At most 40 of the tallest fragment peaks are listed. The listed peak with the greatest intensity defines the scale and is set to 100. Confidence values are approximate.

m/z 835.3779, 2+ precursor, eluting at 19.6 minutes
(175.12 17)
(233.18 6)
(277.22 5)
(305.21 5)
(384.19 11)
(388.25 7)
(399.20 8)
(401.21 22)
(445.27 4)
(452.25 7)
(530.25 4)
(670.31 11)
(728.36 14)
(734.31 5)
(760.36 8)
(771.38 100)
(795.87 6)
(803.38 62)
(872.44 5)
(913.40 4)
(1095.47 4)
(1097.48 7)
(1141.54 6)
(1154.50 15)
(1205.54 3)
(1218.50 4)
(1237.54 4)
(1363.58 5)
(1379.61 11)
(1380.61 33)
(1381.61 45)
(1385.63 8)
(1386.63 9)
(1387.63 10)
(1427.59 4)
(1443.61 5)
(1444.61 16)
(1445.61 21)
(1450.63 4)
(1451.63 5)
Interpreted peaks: y1 = 175.12, y3 = 401.21, y4 = 530.25, y6 = 734.31, y12 = 1218.50, b1 = 452.25, y3-NH3 = 384.19, y6-CH4SO = 670.31, y9-CH4SO = 913.40, y11-CH4SO = 1097.48, y12-CH4SO = 1154.50, b2-CH4SO = 445.27, b7-CH4SO = 872.44, b10-CH4SO = 1205.54, precursor-CH4SO²⁺ = 803.38, whole tag = 305.21
Candidate sequences:
1. [TMTpro]-M[Oxidation]GPSGGEGM[Oxidation]EPER - strong, 90%
Modifications: a TMTpro tag on the N-terminus, oxidation on M1 and oxidation on M9
Chemical formula: C60[13C]7H109N17[15N]2O26S2
Theoretical neutral mass: 1668.7408 Da
Precursor mass error: +0.3 ppm
Explained intensity: 35%
Bond coverage: 5 of 12
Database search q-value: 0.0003
Protein: LIM and SH3 domain protein 1 (LASP1, Q14847)
Residues: 131-143
Protein's organism: Homo sapiens
Residues the ladder does not order: G2-E7, G8-M9, P11-E12

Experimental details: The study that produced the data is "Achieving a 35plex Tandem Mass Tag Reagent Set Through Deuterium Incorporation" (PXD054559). Sample from Homo sapiens. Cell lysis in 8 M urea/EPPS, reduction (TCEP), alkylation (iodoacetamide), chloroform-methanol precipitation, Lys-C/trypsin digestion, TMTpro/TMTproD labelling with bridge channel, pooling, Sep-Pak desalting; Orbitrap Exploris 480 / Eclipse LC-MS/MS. Conditions of this sample: material: cells. Proteins were digested with trypsin. For these spectra the fragmentation method was HCD.